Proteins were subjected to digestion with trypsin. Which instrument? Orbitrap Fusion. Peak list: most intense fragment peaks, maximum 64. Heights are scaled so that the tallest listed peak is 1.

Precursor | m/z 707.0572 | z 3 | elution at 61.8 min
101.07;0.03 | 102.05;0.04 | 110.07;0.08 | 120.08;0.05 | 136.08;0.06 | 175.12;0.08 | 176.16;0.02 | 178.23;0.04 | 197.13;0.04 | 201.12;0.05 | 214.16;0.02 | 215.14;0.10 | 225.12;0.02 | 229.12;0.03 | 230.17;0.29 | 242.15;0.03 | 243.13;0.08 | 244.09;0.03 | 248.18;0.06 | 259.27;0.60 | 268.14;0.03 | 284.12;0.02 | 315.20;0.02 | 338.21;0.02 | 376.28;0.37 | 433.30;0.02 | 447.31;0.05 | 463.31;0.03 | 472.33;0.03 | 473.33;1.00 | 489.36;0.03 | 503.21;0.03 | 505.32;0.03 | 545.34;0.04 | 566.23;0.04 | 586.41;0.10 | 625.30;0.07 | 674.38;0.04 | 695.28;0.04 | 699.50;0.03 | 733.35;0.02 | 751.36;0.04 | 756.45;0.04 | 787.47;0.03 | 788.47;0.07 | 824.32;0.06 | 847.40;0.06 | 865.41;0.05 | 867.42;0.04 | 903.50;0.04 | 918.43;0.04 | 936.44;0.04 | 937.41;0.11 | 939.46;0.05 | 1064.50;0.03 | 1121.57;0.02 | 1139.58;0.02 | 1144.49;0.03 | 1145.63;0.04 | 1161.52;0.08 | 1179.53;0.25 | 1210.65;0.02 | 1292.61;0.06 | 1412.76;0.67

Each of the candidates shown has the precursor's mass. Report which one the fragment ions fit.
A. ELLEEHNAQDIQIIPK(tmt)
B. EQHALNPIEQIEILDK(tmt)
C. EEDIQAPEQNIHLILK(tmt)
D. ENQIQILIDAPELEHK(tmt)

A, ELLEEHNAQDIQIIPK(tmt). Number of matched b and y ions: 11 for A, 1 for B, 2 for C and 2 for D.

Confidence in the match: very high, 99%
Identified fragments:
101.07 → immonium Q
102.05 → a1
110.07 → immonium H
201.12 → DI-28 internal
214.16 → IQ-28 internal
215.14 → a2
225.12 → b2-18
229.12 → DI internal
230.17 → whole tag
242.15 → IQ internal
243.13 → b2
244.09 → QD internal
338.21 → b3-18
376.28 → y1
473.33 → y2
586.41 → y3
699.50 → y4
733.35 → b6-18
751.36 → b6
847.40 → b7-18
865.41 → b7
918.43 → b8-18
936.44 → b8
1064.50 → b9
1161.52 → b10-18
1179.53 → b10
1292.61 → b11